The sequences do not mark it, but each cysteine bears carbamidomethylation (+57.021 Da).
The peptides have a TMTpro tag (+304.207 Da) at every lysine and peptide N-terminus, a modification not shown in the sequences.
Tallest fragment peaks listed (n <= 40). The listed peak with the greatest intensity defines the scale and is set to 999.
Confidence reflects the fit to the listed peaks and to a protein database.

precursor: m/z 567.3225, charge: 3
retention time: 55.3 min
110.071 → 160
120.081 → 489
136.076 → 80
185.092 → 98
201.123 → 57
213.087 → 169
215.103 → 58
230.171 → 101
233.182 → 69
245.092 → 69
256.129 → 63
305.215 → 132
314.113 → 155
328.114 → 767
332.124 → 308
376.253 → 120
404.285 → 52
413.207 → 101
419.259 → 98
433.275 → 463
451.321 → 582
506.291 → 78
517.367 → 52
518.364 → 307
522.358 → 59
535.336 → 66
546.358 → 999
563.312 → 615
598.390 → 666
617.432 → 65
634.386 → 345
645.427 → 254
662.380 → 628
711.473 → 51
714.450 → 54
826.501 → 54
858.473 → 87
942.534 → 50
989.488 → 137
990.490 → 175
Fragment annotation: 451.321 (y1) | 598.390 (y2) | 711.473 (y3) | 826.501 (y4) | 419.259 (b1) | 506.291 (b2) | 563.312 (b3) | 662.380 (b4) | 989.488 (b7) | 634.386 (a4) | 328.114 (int(PDD)) | 120.081 (Imm-F) | 305.215 (tag ion)
Candidate: NSGVPDDIFK [confident]
Modifications: only the fixed ones
Molecular formula: C64[13C]14H124N14[15N]4O23
Precursor mass error: +1.1 ppm
Bonds covered: 8 of 9
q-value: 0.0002
Observed mass: 1698.946 Da

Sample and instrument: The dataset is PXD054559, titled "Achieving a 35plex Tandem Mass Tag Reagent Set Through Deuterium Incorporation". Species: Homo sapiens. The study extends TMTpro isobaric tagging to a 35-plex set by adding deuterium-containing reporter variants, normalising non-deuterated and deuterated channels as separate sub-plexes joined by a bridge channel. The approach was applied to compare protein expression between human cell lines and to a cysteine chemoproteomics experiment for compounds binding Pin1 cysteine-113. Cell lysis in 8 M urea/EPPS, reduction (TCEP), alkylation (iodoacetamide), chloroform-methanol precipitation, Lys-C/trypsin digestion, TMTpro/TMTproD labelling with bridge channel, pooling, Sep-Pak desalting; Orbitrap Exploris 480 / Eclipse LC-MS/MS. Sample conditions: material: cells. Proteins were subjected to digestion with trypsin. The fragmentation method was HCD.